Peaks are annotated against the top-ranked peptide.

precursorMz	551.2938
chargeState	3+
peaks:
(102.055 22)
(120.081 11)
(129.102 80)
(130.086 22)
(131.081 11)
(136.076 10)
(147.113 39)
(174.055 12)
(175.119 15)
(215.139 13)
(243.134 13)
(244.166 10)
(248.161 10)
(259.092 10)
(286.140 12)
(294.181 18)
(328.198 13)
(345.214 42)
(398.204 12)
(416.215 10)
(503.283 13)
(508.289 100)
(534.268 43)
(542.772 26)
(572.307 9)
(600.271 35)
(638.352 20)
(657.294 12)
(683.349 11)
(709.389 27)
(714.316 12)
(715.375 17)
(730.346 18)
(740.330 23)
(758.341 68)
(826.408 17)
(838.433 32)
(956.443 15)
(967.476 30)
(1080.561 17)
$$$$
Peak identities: nothing assigned
First choice: no reliable match

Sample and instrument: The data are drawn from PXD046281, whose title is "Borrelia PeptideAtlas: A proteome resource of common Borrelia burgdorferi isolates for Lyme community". Organism of origin: Borreliella burgdorferi. Conditions of this sample: run type: fraction series; strain: B31-5A4; extract: total proteome, high pH reversed-phase fractionation; fraction: fraction 10.